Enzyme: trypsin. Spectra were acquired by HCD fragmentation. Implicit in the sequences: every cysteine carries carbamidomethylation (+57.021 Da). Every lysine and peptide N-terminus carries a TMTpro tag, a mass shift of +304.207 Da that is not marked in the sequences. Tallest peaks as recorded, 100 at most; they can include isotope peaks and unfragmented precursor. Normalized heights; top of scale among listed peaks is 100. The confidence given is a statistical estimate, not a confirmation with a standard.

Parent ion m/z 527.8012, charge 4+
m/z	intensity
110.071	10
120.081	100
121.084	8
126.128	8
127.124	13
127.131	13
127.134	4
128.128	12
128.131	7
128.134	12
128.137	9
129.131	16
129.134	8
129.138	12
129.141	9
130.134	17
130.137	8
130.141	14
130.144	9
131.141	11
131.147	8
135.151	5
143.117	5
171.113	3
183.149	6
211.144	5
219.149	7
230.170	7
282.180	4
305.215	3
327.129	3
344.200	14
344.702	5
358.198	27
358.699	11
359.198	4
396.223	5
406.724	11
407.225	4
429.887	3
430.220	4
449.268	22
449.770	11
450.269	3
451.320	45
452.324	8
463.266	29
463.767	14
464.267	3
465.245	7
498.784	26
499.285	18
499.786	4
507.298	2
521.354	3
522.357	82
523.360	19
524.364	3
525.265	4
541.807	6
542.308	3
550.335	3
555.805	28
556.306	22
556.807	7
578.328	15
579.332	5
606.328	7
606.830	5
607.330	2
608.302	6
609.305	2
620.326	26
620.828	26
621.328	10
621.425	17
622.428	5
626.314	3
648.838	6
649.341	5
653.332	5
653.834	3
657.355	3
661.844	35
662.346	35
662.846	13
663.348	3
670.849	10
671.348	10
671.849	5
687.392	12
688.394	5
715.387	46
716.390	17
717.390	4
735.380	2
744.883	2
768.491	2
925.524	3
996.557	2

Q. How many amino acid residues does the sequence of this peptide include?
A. Residues: 13.

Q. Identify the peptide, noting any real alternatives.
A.
  CLHPLANETFVAK - confident, 99%

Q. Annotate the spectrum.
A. imm(H) (110.07) | imm(F) (120.08) | imm(F) M+1 (121.08) | reporter ion (126.13) | reporter ion (127.12) | reporter ion (127.13) | reporter ion (127.13) | reporter ion (128.13) | reporter ion (128.13) | reporter ion (128.13) | reporter ion (128.14) | reporter ion (129.13) | reporter ion (129.13) | reporter ion (129.14) | reporter ion (129.14) | reporter ion (130.13) | reporter ion (130.14) | reporter ion (130.14) | reporter ion (130.14) | reporter ion (131.14) | reporter ion (131.15) | reporter ion (135.15) | VA-CO internal (143.12) | VA internal (171.11) | PL-CO internal (183.15) | PL internal (211.14) | PLA internal (282.18) | tag ion (305.22) | b3++ (358.20) | b3++ M+1 (358.70) | b3++ M+2 (359.20) | PLAN internal (396.22) | b4++ (406.72) | b4++ M+1 (407.23) | y1 (451.32) | y1 M+1 (452.32) | b5++ (463.27) | b5++ M+1 (463.77) | b5++ M+2 (464.27) | b1 (465.25) | b6++ (498.78) | b6++ M+1 (499.29) | b6++ M+2 (499.79) | y2 (522.36) | y2 M+1 (523.36) | y2 M+2 (524.36) | PLANE internal (525.27) | a2 (550.34) | b7++ (555.81) | b7++ M+1 (556.31) | b7++ M+2 (556.81) | b2 (578.33) | b2 M+1 (579.33) | b8++ (620.33) | b8++ M+1 (620.83) | b8++ M+2 (621.33) | y3 (621.43) | y3 M+1 (622.43) | PLANET internal (626.31) | b9-H2O++ (661.84) | b9-H2O++ M+1 (662.35) | b9-H2O++ M+2 (662.85) | b9-H2O++ M+3 (663.35) | b9++ (670.85) | b9++ M+1 (671.35) | b9++ M+2 (671.85) | a3 (687.39) | a3 M+1 (688.39) | b3 (715.39) | b3 M+1 (716.39) | b3 M+2 (717.39) | b10-H2O++ (735.38) | y4 (768.49) | b5 (925.52) | b6 (996.56)

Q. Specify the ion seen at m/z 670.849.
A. The m/z 670.849 peak is b9++, meaning the first 9 residues (CLHPLANET), charge 2+.